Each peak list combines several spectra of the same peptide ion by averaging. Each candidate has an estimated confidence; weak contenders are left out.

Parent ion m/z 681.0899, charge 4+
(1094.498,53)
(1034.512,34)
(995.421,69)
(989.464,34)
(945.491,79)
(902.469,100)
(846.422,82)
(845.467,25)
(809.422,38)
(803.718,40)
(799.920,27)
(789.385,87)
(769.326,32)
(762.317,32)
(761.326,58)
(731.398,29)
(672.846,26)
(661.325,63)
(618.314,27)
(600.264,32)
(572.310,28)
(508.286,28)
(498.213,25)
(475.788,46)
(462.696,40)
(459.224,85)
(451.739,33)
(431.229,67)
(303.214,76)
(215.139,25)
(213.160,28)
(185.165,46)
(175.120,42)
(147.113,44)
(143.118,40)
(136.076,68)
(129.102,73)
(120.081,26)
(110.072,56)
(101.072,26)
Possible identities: {"KHNLPHN[+0.9840]SLN[+0.9840]FVFHGGSGSTAQEIK": 0.20, "KHN[+0.9840]LPHNSLN[+0.9840]FVFHGGSGSTAQEIK": 0.20, "KHN[+0.9840]LPHN[+0.9840]SLNFVFHGGSGSTAQEIK": 0.20}
Peak identities under the best match:
(1094.498,53) = b21-NH3 2+
(1034.512,34) = y11
(995.421,69) = unknown
(989.464,34) = y19-NH3 2+
(945.491,79) = unknown
(902.469,100) = y9-H2O
(846.422,82) = unknown
(845.467,25) = unknown
(809.422,38) = unknown
(803.718,40) = unknown
(799.920,27) = unknown
(789.385,87) = unknown
(769.326,32) = unknown
(762.317,32) = unknown
(761.326,58) = unknown
(731.398,29) = unknown
(672.846,26) = unknown
(661.325,63) = unknown
(618.314,27) = unknown
(600.264,32) = unknown
(572.310,28) = b5-H2O
(508.286,28) = unknown
(498.213,25) = unknown
(475.788,46) = unknown
(462.696,40) = unknown
(459.224,85) = unknown
(451.739,33) = y9-H2O 2+
(431.229,67) = unknown
(303.214,76) = unknown
(215.139,25) = unknown
(213.160,28) = unknown
(185.165,46) = unknown
(175.120,42) = unknown
(147.113,44) = y1
(143.118,40) = unknown
(136.076,68) = unknown
(129.102,73) = y1-H2O
(120.081,26) = immonium F
(110.072,56) = immonium H
(101.072,26) = immonium Q

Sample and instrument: Taxonomy: Escherichia coli. Ion dissociation was performed by HCD.